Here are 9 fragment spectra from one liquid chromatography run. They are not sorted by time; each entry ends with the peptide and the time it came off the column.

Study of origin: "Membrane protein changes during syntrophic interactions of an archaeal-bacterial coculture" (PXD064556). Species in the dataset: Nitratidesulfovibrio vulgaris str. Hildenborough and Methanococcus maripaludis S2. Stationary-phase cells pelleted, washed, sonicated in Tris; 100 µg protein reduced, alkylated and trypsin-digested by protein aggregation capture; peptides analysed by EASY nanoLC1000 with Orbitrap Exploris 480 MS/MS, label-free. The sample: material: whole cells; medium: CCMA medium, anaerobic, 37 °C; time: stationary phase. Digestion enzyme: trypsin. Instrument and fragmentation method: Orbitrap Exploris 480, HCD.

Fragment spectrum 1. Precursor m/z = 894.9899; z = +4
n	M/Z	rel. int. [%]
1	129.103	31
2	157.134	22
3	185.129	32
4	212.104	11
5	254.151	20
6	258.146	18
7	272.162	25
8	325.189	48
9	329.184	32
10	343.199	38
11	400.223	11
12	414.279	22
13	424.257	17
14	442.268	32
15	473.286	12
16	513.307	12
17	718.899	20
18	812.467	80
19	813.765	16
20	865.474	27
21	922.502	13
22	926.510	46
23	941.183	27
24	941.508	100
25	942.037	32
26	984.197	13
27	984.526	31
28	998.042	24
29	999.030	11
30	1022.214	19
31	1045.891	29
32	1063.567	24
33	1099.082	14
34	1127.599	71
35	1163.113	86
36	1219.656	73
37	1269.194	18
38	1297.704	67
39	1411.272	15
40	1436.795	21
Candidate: LASAVANEGGIGVIAGAMIGMKEPDVAKNPIEANLR (prob. 90%)
Explained peaks:
* 473.286 = y4
* 812.467 = y7
* 926.510 = y8
* 1436.795 = y13
* 718.899 = y13(2+)
* 941.508 = y17(2+)
* 998.042 = y18(2+)
* 1063.567 = y19(2+)
* 1099.082 = y20(2+)
* 1127.599 = y21(2+)
* 1163.113 = y22(2+)
* 1219.656 = y23(2+)
* 1269.194 = y24(2+)
* 1297.704 = y25(2+)
* 865.474 = y25(3+)
* 1411.272 = y28(2+)
* 941.183 = y28(3+)
* 984.197 = y29(3+)
* 1022.214 = y30(3+)
* 1045.891 = y31(3+)
* 185.129 = b2
* 272.162 = b3
* 343.199 = b4
* 442.268 = b5
* 513.307 = b6
* 922.502 = b29(3+)
* 254.151 = b3-H2O
* 325.189 = b4-H2O
* 424.257 = b5-H2O
* 157.134 = a2
* 212.104 = NP internal
* 258.146 = KE internal
* 329.184 = ASAV internal
* 984.526 = y29(3+)+i
RT: 39.7 min

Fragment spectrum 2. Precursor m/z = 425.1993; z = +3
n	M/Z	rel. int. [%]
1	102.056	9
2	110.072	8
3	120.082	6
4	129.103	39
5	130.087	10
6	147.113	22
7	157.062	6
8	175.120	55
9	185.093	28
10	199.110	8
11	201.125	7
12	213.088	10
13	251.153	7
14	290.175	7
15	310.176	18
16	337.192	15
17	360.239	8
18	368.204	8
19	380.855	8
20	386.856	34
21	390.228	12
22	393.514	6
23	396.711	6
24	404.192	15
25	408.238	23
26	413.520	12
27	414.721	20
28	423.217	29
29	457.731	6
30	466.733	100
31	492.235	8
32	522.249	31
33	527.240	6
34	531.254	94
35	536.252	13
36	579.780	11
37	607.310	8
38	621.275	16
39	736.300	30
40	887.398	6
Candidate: DPESGDRIGGDR (prob. 99%)
Explained peaks:
* 175.120 = y1
* 404.192 = y4
* 337.192 = y6(2+)
* 423.217 = y8(2+)
* 466.733 = y9(2+)
* 531.254 = y10(2+)
* 579.780 = y11(2+)
* 386.856 = y11(3+)
* 213.088 = b2
* 457.731 = y9-H2O(2+)
* 522.249 = y10-H2O(2+)
* 185.093 = a2
* 102.056 = immonium E
RT: 8.8 min

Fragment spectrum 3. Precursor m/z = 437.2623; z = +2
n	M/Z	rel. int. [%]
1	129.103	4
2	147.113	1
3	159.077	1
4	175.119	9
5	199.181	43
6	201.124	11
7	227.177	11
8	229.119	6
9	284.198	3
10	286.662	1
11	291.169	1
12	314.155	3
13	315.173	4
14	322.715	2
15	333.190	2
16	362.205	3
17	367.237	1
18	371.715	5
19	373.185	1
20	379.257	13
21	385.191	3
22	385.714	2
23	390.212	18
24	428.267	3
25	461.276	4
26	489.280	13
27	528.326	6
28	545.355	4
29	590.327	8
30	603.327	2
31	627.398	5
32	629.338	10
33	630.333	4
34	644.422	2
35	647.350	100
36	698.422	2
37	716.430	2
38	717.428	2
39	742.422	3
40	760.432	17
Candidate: LLGTVGTGR (prob. 99%)
Explained peaks:
* 175.119 = y1
* 333.190 = y3
* 390.212 = y4
* 489.280 = y5
* 590.327 = y6
* 647.350 = y7
* 760.432 = y8
* 227.177 = b2
* 284.198 = b3
* 373.185 = y4-NH3
* 286.662 = y6-H2O(2+)
* 629.338 = y7-H2O
* 742.422 = y8-H2O
* 371.715 = y8-H2O(2+)
* 367.237 = b4-H2O
* 199.181 = a2
* 159.077 = GT internal
* 201.124 = TV internal
RT: 14.9 min

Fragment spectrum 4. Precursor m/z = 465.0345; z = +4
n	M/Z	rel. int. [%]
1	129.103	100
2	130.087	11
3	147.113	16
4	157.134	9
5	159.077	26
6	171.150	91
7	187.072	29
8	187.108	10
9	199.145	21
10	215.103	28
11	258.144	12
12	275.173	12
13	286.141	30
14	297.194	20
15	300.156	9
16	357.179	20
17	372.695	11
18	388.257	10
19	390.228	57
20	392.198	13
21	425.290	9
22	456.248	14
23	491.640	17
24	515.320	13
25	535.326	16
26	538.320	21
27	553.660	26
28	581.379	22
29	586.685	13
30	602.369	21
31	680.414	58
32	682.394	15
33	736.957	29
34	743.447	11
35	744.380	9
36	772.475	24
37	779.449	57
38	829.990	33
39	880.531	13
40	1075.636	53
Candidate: VVDALGVKPAKPFFIQK (prob. 99%)
Explained peaks:
* 147.113 = y1
* 275.173 = y2
* 388.257 = y3
* 535.326 = y4
* 682.394 = y5
* 779.449 = y6
* 390.228 = y6(2+)
* 1075.636 = y9
* 538.320 = y9(2+)
* 602.369 = y10(2+)
* 680.414 = y12(2+)
* 736.957 = y13(2+)
* 491.640 = y13(3+)
* 772.475 = y14(2+)
* 515.320 = y14(3+)
* 829.990 = y15(2+)
* 553.660 = y15(3+)
* 586.685 = y16(3+)
* 199.145 = b2
* 129.103 = y1-H2O
* 130.087 = y1-NH3
* 258.144 = y2-NH3
* 171.150 = a2
* 159.077 = DA-CO internal
* 187.072 = DA internal
* 187.108 = VD-CO internal
* 215.103 = VD internal
* 286.141 = VDA internal
* 297.194 = KPA internal
* 300.156 = DAL internal
* 357.179 = DALG internal
* 392.198 = PFF internal
* 425.290 = KPAK internal
RT: 26.3 min

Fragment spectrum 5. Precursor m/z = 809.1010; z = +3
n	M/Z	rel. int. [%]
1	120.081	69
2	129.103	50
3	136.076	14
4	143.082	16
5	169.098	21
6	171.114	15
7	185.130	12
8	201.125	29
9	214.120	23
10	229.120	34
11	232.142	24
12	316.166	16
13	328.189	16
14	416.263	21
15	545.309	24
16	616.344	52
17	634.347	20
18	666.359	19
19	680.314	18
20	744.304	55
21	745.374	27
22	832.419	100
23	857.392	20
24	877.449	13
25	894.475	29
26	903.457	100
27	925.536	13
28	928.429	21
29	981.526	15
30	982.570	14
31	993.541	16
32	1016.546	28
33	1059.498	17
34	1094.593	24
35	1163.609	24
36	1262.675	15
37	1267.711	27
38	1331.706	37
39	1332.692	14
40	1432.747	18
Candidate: DLVNGPANIVTPAFLASEAEALGR (prob. 99%)
Explained peaks:
* 232.142 = y2
* 416.263 = y4
* 545.309 = y5
* 616.344 = y6
* 832.419 = y8
* 903.457 = y9
* 1016.546 = y10
* 1163.609 = y11
* 1331.706 = y13
* 666.359 = y13(2+)
* 1432.747 = y14
* 229.120 = b2
* 328.189 = b3
* 894.475 = b9
* 993.541 = b10
* 1094.593 = b11
* 1262.675 = b13
* 877.449 = b9-NH3
* 201.125 = a2
* 169.098 = PA internal
* 171.114 = LG internal
* 185.130 = LA internal
* 214.120 = VN internal
* 316.166 = PAF internal
* 120.081 = immonium F
RT: 50.1 min

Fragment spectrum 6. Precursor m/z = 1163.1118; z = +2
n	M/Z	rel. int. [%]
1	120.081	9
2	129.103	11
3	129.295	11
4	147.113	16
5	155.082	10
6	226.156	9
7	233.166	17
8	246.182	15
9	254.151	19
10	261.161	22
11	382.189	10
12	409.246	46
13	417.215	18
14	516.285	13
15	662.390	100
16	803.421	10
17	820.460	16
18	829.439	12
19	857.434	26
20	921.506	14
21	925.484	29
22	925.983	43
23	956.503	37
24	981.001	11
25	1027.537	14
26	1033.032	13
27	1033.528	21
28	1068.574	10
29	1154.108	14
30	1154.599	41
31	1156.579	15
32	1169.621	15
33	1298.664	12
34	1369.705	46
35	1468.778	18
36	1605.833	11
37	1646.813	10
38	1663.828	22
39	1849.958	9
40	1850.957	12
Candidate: FLSQPFHVAETFTGTPGVYVK (prob. 99%)
Explained peaks:
* 147.113 = y1
* 246.182 = y2
* 409.246 = y3
* 662.390 = y6
* 820.460 = y8
* 921.506 = y9
* 1068.574 = y10
* 1169.621 = y11
* 1298.664 = y12
* 1369.705 = y13
* 1468.778 = y14
* 1605.833 = y15
* 803.421 = y15(2+)
* 1849.958 = y17
* 925.484 = y17(2+)
* 1033.032 = y19(2+)
* 261.161 = b2
* 857.434 = b7
* 956.503 = b8
* 1027.537 = b9
* 1156.579 = b10
* 1663.828 = b15
* 129.103 = y1-H2O
* 981.001 = y18-NH3(2+)
* 233.166 = a2
* 829.439 = a7
* 1154.108 = p-H2O(2+)
* 1154.599 = p-NH3(2+)
* 155.082 = PG internal
* 254.151 = PGV internal
* 382.189 = PFH internal
* 417.215 = PGVY internal
* 516.285 = PGVYV internal
* 120.081 = immonium F
* 925.983 = y17(2+)+i
* 1033.528 = y19(2+)+i
* 1850.957 = y17+i
RT: 34.4 min

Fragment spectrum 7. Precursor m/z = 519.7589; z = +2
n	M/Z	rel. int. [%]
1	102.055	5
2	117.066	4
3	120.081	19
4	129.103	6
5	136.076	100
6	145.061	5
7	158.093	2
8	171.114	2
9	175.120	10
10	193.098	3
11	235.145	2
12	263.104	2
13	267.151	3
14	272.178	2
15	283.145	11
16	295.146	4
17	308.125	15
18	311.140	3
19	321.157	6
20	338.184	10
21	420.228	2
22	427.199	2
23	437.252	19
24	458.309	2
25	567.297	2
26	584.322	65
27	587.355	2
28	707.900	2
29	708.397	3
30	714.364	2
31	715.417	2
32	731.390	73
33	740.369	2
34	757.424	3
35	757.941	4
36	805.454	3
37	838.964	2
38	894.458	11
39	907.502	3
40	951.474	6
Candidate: SGYFFVYR (prob. 99%)
Explained peaks:
* 175.120 = y1
* 338.184 = y2
* 437.252 = y3
* 584.322 = y4
* 731.390 = y5
* 894.458 = y6
* 951.474 = y7
* 145.061 = b2
* 308.125 = b3
* 158.093 = y1-NH3
* 321.157 = y2-NH3
* 420.228 = y3-NH3
* 567.297 = y4-NH3
* 714.364 = y5-NH3
* 117.066 = a2
* 267.151 = FF-CO internal
* 283.145 = YF-CO internal
* 295.146 = FF internal
* 311.140 = YF internal
* 120.081 = immonium F
* 136.076 = immonium Y
RT: 31.6 min

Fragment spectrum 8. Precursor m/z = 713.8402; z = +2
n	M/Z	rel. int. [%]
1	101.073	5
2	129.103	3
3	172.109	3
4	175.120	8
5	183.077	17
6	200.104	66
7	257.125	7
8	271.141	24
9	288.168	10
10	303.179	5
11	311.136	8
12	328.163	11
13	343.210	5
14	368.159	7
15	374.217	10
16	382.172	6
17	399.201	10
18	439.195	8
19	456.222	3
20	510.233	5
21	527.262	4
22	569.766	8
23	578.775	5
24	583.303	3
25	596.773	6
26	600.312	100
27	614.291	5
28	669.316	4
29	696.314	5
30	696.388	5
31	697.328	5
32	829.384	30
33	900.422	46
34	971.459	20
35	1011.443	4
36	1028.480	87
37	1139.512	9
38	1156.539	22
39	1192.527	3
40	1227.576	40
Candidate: AQAQGAANDPEAQR (prob. 99%)
Explained peaks:
* 175.120 = y1
* 303.179 = y2
* 374.217 = y3
* 600.312 = y5
* 829.384 = y7
* 900.422 = y8
* 971.459 = y9
* 1028.480 = y10
* 1156.539 = y11
* 578.775 = y11(2+)
* 1227.576 = y12
* 614.291 = y12(2+)
* 200.104 = b2
* 271.141 = b3
* 399.201 = b4
* 456.222 = b5
* 527.262 = b6
* 697.328 = y6-H2O
* 1139.512 = y11-NH3
* 569.766 = y11-H2O(2+)
* 669.316 = y13-H2O(2+)
* 183.077 = b2-NH3
* 382.172 = b4-NH3
* 439.195 = b5-NH3
* 510.233 = b6-NH3
* 172.109 = a2
* 257.125 = AQG internal
* 328.163 = QAQ internal
* 101.073 = immonium Q
RT: 7.7 min

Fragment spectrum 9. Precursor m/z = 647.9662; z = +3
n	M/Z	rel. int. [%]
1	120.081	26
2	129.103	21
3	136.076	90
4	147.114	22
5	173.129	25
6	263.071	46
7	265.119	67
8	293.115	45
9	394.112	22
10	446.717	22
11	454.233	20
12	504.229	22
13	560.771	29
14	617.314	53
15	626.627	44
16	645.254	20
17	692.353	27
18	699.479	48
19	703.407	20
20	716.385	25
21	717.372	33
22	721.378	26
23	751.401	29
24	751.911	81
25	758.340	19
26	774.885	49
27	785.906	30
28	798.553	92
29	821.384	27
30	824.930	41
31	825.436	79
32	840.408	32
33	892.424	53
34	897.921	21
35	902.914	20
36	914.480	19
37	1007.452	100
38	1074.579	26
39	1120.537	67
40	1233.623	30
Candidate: M(ox)DMDSILLDAEERMEK (prob. 99%)
Explained peaks:
* 147.114 = y1
* 821.384 = y6
* 892.424 = y7
* 446.717 = y7(2+)
* 1007.452 = y8
* 504.229 = y8(2+)
* 1120.537 = y9
* 560.771 = y9(2+)
* 1233.623 = y10
* 617.314 = y10(2+)
* 717.372 = y12(2+)
* 774.885 = y13(2+)
* 840.408 = y14(2+)
* 897.921 = y15(2+)
* 263.071 = b2
* 394.112 = b3
* 129.103 = y1-H2O
* 645.254 = b6-CH4SO
* 758.340 = b7-CH4SO
* 626.627 = p-CH4SO(3+)
RT: 37.9 min